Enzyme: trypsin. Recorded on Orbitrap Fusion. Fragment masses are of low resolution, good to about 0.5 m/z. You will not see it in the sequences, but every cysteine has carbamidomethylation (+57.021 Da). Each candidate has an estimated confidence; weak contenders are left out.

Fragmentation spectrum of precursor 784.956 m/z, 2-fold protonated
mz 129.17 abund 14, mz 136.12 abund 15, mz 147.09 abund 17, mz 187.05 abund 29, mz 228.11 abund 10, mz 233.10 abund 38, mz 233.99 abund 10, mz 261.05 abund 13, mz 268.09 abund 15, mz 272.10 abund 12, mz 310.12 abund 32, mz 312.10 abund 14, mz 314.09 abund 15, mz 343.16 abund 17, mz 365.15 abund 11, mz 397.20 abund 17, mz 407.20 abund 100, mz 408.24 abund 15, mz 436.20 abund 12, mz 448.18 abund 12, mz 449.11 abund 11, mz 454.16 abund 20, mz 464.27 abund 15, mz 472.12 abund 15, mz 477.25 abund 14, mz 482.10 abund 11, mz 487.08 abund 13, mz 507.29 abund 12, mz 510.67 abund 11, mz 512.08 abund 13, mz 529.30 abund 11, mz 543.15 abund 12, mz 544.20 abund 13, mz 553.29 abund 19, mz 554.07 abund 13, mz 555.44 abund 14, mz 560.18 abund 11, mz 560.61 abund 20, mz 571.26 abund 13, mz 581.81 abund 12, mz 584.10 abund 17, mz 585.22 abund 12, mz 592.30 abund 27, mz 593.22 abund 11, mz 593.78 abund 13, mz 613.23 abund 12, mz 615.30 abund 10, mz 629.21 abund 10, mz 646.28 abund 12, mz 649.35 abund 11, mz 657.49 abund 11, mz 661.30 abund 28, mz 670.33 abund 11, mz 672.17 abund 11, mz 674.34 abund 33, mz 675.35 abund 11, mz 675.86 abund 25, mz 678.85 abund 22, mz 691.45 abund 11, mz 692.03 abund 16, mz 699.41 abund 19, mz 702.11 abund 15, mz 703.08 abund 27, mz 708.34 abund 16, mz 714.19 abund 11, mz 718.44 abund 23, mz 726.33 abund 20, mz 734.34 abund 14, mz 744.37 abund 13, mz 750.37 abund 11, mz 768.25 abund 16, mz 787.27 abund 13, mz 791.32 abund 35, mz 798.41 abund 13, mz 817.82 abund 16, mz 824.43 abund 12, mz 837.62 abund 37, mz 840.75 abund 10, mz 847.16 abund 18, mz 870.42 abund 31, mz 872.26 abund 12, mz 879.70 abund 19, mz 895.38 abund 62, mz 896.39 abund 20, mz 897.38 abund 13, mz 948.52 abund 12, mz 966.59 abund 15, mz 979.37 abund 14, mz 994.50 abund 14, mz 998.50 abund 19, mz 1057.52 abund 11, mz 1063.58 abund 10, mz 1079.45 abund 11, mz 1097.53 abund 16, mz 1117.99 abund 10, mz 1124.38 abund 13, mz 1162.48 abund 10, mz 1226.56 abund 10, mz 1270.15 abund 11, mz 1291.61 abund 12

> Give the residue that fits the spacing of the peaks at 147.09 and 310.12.
Gap 163.03: tyrosine (Y), residue mass 163.06.

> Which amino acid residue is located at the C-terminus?
Lysine (K).

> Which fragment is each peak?
y1 +K 147.09
y2 +Y 310.12
y3 +P 407.20
y6 +PAV 674.34
y8 +PV 870.42
y9 +K 998.50
y10 +V 1097.53
y11 +E 1226.56
y12^2+ +A 649.35
y14^2+ +LG 734.34
b3 +TLG 272.10
b4 +A 343.16
b5 +E 472.12
b6 +V 571.26
b7 +K 699.41
b9 +PV 895.38
b11 +PA 1063.58
b5-H2O 454.16
b6-H2O 553.29
a2 187.05
Y immonium 136.12
y3 iso1 408.24
y6 iso1 675.35
b9 iso1 896.39

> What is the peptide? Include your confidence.
TLGAEVKPVPAVPYK
Est. probability: 0.99

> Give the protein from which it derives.
cysteine synthase (Tery_4742, Q10VM5), residues 108 to 122.

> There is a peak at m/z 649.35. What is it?
The ion y12^2+ gives the peak at m/z 649.35; it corresponds to the last 12 residues (AEVKPVPAVPYK), charge 2+.

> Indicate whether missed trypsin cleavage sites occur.
No missed sites.

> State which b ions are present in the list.
b3, b4, b5, b6, b7, b9 and b11.